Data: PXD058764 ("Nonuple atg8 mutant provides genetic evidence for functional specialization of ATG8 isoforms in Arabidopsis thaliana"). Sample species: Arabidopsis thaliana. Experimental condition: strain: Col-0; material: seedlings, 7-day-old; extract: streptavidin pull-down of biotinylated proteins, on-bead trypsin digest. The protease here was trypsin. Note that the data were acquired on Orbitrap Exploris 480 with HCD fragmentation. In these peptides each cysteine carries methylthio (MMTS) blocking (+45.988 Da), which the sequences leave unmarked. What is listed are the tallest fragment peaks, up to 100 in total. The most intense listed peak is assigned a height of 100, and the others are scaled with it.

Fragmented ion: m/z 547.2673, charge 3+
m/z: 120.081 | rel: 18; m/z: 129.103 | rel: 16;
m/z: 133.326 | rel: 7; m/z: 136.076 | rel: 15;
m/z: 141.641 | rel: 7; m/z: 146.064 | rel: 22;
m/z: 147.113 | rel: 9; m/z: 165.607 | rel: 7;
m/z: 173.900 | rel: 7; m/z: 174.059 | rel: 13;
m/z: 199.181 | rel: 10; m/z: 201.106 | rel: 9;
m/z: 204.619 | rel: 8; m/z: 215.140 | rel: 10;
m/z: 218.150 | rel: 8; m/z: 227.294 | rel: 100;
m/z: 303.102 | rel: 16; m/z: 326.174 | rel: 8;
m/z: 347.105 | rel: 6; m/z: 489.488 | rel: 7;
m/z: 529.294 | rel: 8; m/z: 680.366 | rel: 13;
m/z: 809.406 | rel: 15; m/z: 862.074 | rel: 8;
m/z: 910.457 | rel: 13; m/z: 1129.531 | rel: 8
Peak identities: y1 +K = 147.113; y2 +A = 218.150; y6 = 680.366; y7 +E = 809.406; y8 +T = 910.457; b1 +(ac)-M = 174.059; b2 +E = 303.102; y1-H2O = 129.103; a1 = 146.064; Imm-Y = 136.076
Top candidate: (ac)-MEITNVTEYDAIAK [99%]
PTMs: acetylation on the N-terminus; Calculated mass: 1638.7811 Da; Intensity explained: 38%; Measured neutral mass: 1638.780 Da; Order not fixed by the main ion series: I3-V6, Y9-I12